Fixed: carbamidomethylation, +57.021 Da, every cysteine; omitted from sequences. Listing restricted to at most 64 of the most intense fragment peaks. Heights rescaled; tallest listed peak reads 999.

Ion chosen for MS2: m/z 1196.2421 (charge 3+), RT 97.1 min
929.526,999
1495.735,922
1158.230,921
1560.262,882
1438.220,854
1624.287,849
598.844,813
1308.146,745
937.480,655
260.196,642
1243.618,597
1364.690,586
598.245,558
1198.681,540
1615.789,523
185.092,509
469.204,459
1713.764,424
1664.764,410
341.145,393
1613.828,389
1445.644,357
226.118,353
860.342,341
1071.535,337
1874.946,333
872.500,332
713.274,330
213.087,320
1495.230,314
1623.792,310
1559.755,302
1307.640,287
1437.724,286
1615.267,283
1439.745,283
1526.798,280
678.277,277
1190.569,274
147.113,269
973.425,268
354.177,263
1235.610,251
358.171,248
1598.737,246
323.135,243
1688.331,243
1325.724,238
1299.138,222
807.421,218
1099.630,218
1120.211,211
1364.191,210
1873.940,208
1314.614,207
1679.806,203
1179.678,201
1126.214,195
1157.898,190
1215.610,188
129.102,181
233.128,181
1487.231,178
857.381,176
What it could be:
* DPQQEDFLQGRMPGNPYSSNEPGIGPLMRDIK (99%)
Chemical formula: C154H240N44O51S2
Precursor mass error: +1.8 ppm
Explained intensity: 80%
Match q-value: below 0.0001
Fragment annotation:
  147.113 y1 +K
  260.196 y2 +I
  872.500 y7
  929.526 y8 +G
  1099.630 y10 +GI
  598.844 y11 2+ +P
  1325.724 y12 +E
  1526.798 y14 +SN
  1613.828 y15 +S
  807.421 y15 2+
  1873.940 y17 +PY
  937.480 y17 2+
  1071.535 y20 2+ +PGN
  1243.618 y23 2+ +GRM
  1307.640 y24 2+ +Q
  1364.191 y25 2+ +L
  1437.724 y26 2+ +F
  1495.230 y27 2+ +D
  1559.755 y28 2+ +E
  1623.792 y29 2+ +Q
  1157.898 y31 3+ +PQ
  213.087 b2 +DP
  341.145 b3 +Q
  469.204 b4 +Q
  598.245 b5 +E
  713.274 b6 +D
  860.342 b7 +F
  973.425 b8 +L
  1314.614 b11 +QGR
  1445.644 b12 +M
  1713.764 b15 +PGN
  857.381 b15 2+
  129.102 y1-H2O
  1299.138 y24-NH3 2+
  1615.267 y29-NH3 2+
  323.135 b3-H2O
  185.092 a2
  1190.569 precursor-NH3 3+
  226.118 int. PQ
  354.177 int. PQQ
  678.277 int. PYSSNE
  1308.146 y24 2+ 13C
  1364.690 y25 2+ 13C
  1438.220 y26 2+ 13C
  1495.735 y27 2+ 13C
  1560.262 y28 2+ 13C
  1624.287 y29 2+ 13C
  1874.946 y17 13C

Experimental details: Digestion enzyme: trypsin. These are HCD spectra acquired on Orbitrap Exploris 480.